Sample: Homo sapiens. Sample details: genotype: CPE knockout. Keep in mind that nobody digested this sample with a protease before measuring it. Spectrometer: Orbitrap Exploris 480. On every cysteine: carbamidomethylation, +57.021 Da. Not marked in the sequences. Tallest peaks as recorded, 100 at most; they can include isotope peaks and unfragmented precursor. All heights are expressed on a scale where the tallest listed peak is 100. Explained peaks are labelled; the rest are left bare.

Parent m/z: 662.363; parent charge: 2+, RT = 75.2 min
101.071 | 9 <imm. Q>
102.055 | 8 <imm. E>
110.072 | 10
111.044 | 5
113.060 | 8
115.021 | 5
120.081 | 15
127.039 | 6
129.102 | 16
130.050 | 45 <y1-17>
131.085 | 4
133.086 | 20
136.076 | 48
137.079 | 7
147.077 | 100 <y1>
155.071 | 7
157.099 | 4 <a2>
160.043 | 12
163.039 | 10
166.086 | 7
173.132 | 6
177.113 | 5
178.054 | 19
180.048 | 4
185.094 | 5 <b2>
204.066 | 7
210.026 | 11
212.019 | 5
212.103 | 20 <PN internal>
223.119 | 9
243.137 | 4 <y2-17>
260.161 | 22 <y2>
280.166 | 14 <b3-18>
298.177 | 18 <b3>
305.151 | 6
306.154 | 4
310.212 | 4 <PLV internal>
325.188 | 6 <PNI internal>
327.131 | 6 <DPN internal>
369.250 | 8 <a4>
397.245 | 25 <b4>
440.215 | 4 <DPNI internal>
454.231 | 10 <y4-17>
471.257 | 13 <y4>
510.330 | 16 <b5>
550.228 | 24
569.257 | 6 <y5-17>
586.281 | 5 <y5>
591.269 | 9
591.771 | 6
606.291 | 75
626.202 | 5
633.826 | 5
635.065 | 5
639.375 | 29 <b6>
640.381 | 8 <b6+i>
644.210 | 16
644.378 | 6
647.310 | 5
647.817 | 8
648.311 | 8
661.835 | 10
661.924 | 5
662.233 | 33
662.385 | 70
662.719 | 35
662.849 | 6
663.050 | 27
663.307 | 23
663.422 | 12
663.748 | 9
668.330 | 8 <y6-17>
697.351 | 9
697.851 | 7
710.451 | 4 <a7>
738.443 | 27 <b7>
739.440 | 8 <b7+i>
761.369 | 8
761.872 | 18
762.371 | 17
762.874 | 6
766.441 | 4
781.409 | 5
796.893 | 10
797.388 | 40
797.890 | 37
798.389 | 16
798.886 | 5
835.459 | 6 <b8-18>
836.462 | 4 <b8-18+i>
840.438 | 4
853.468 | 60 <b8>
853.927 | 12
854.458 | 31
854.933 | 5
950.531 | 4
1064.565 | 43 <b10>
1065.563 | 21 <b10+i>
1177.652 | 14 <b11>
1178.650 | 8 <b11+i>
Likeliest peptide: SPLVLEVDPNIQ, probability 99%
Mods: none
Molecular formula: C59H98N14O20
Calculated mass: 1322.7082 Da
Bonds covered: 9 of 11
From protein: Keratin, type II cytoskeletal 8 (KRT8, P05787)
Position in protein: 74-85
Protein's organism: Homo sapiens
Observed mass: 1322.711 Da